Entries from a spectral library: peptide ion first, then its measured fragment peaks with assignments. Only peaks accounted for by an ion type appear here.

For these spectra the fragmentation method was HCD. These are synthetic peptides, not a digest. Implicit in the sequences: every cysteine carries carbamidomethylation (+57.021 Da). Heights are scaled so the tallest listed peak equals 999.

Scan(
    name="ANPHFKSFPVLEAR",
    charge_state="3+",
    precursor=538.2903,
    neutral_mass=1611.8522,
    moz=np.array([110.071,120.081,158.092,169.061,169.133,175.119,186.087,197.128,207.124,229.130,235.119,246.156,257.139,276.170,285.134,342.705,375.199,382.185,392.203,420.198,488.283,510.283,567.267,587.351,665.866,684.403,744.382,831.472,918.503,1046.598,1193.665]),
    abundance=np.array([118,270,114,217,382,183,218,198,87,99,649,585,102,73,158,297,235,108,67,100,999,94,93,568,87,881,71,91,209,131,132]),
    ann=["H immonium","F immonium","a2","b2-NH3","internal PV-CO","y1","b2","internal PV","internal PH-CO","y2-NH3","internal PH","y2","internal HF-CO","internal FK","internal HF","y6 2+","y3","internal PHF","a4","b4","y4","internal PHFK","b5","y5","y11 2+","y6","internal PHFKSF","y7","y8","y9","y10"]
)
Chance of being right: 99%

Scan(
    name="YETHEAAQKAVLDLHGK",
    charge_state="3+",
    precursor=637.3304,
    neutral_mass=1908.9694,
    moz=np.array([129.102,136.076,204.134,265.119,293.113,426.750,454.277,529.748,539.961,556.262,565.268,569.309,582.975,614.804,625.864,631.328,671.341,682.390,690.386,728.858,758.917,781.456,802.334,809.440,852.494,853.932,873.960,930.396]),
    abundance=np.array([175,79,95,118,164,73,151,85,436,97,312,102,79,241,107,999,73,207,133,226,165,199,67,450,221,95,54,133]),
    ann=["y1-H2O","Y immonium","y2","a2","b2","y8 2+","y4","b9 2+","y15 3+","b10-H2O 2+","b10 2+","y5","y16 3+","b11 2+","y12 2+","parent-H2O 3+","b12 2+","y6","y13 2+","b13 2+","y14 2+","y7","b7","y15 2+","y8","b15 2+","y16 2+","b8"]
)
Chance of being right: 99%

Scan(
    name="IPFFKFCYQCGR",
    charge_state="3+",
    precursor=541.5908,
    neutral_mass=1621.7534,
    moz=np.array([120.081,183.149,211.144,217.133,245.128,276.170,392.174,503.897,559.747,633.281,683.291,706.815,755.341,843.323,990.391,1118.484]),
    abundance=np.array([20,34,31,46,40,16,22,999,59,185,23,280,317,29,50,13]),
    ann=["F immonium","a2","b2","internal PF-CO","internal PF","internal FK","y3","y11 3+","y8 2+","y9 2+","y5","y10 2+","y11 2+","y6","y7","y8"]
)
Chance of being right: 99%

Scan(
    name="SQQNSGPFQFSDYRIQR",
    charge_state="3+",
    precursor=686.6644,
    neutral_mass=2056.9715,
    moz=np.array([175.119,199.071,216.098,243.109,327.130,344.156,368.217,458.200,469.246,542.781,545.231,606.809,614.968,680.345,680.661,680.991,728.870,735.426,757.381,800.897,848.913,849.408,857.919,912.942,913.436,921.948,977.464]),
    abundance=np.array([37,64,497,45,47,102,115,41,47,133,42,101,39,40,51,126,322,96,582,585,37,130,845,115,495,999,46]),
    ann=["y1","b2-NH3","b2","internal QN","b3-NH3","b3","y5 2+","b4","y7 2+","y8 2+","b5","y9 2+","y15 3+","y10 2+","parent-H2O 3+","parent-NH3 3+","y11 2+","y5","y12 2+","y13 2+","y14-H2O 2+","y14-NH3 2+","y14 2+","y15-H2O 2+","y15-NH3 2+","y15 2+","y16-NH3 2+"]
)
Chance of being right: 99%

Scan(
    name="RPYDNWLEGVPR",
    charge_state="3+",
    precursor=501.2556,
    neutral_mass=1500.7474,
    moz=np.array([136.076,159.091,175.119,187.071,255.145,272.172,407.685,408.178,428.261,532.252,539.292,557.303,646.293,670.387,804.377,832.372,945.459]),
    abundance=np.array([91,364,104,65,195,178,52,80,555,134,146,999,497,265,211,494,54]),
    ann=["Y immonium","W immonium","y1","internal EG","y2-NH3","y2","b6-H2O 2+","b6-NH3 2+","y4","b4","y5-H2O","y5","b5","y6","a6","b6","b7"]
)
Chance of being right: 99%